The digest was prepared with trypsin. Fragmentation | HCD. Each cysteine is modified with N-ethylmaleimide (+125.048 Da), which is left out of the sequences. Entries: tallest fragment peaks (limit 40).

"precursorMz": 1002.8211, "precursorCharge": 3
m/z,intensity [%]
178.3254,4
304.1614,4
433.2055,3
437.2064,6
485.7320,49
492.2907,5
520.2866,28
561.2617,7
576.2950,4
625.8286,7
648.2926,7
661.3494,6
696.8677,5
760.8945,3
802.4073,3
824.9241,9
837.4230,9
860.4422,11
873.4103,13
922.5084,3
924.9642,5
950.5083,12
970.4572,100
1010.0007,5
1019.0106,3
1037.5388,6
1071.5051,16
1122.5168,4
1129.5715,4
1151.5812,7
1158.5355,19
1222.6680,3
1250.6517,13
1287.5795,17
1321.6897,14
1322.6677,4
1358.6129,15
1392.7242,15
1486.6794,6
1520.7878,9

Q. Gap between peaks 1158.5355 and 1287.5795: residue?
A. The interval measures 129.0440 and matches glutamate (E), residue mass 129.0426.

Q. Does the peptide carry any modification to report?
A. No modifications to list.

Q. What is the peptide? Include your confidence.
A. {"RSYLPGYLSGGVAAQQAESTPPQSGAEER": 0.99}

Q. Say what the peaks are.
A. 970.4572 is y9, 485.7320 is y9++, 520.2866 is b4, 1158.5355 is y11, 1287.5795 is y12, 1071.5051 is y10, 1392.7242 is b14, 1358.6129 is y13, 1321.6897 is b13, 1250.6517 is b12, 873.4103 is y8, 950.5083 is b8, 860.4422 is b17++, 1520.7878 is b15, 824.9241 is b16++, 837.4230 is b7, 648.2926 is y6, 561.2617 is y5, 1151.5812 is b11, 625.8286 is b12++, 1037.5388 is b9, 661.3494 is b13++, 1486.6794 is y14, 437.2064 is y8++, 1010.0007 is b20-H2O++, 696.8677 is b14++, 492.2907 is a4, 924.9642 is b18++, 576.2950 is b11++, 304.1614 is y2, 1019.0106 is b20++, 922.5084 is a8, 760.8945 is b15++, 433.2055 is y3

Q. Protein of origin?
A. Nup53/35/40-type RNA recognition motif-domain containing protein (AAT19DRAFT_12056, A0A2T0AF68, Rhodotorula toruloides), residues 112 to 140.

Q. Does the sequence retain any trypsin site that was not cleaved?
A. 1: after R1.

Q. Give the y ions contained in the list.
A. y2, y3, y5, y6, y8, y9, y10, y11, y12, y13 and y14.

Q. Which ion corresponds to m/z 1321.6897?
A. It is b13 at m/z 1321.6897: the first 13 residues (RSYLPGYLSGGVA), charge 1+.